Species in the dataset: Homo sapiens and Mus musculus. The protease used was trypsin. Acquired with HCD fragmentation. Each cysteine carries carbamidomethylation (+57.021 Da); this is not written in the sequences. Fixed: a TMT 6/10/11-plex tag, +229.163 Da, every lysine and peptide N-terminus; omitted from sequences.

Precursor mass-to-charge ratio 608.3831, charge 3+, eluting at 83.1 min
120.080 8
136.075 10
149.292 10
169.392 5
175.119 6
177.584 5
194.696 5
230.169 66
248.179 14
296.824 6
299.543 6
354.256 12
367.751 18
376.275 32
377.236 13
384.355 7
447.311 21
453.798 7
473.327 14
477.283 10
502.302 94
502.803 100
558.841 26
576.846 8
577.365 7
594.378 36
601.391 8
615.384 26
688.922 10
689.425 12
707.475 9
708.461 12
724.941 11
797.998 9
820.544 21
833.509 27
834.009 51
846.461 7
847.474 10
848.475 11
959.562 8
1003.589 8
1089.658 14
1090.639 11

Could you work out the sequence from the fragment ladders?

With a charge of 3+, the precursor at m/z 608.3831 amounts to 1822.127 Da as a neutral molecule.

With water plus a proton (19.018) as the starting point, the y ladder from the C-terminus reads:
y1 376.275: +357.257 = K(+229.16)
y2 447.311: +71.036 = A
y3 594.378: +147.067 = F
y4 707.475: +113.097 = L/I
y5 820.544: +113.069 = L/I
y? 1089.658: +269.114 = a gap, not read here
MH+ - last y ion: 733.48 = a gap that may be F + K(+229.16), after taking off the terminal +229.16 (this step gives no order)

b series (read from the N-terminus; start 1.007, a proton):
b1 377.236: +376.229 = F with the terminal +229.16
b? 1003.589: +626.353 = a gap, not read here

From b 377.236, y 1089.658 and the neutral mass: 357.25 = K(+229.16)

So far the sequence reads FK[269.114 Da]LLFAK, with masses in place of the unread parts. L is written for L/I.

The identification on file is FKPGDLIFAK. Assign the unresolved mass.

Gap 269.114 -> PGD (269.101)
Its calculated mass is 1822.133 Da, and the precursor gives 1822.127.

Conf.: 99%
Fragment assignments:
- immonium F, 120.080
- cleaved tag, 230.169
- b2++, 367.751
- y1, 376.275
- b1, 377.236
- y2, 447.311
- b5++, 502.302
- b5++ iso1, 502.803
- b6++, 558.841
- y3, 594.378
- b7++, 615.384
- b8++, 688.922
- b8++ iso1, 689.425
- y4, 707.475
- y5, 820.544
- b5, 1003.589
- y8, 1089.658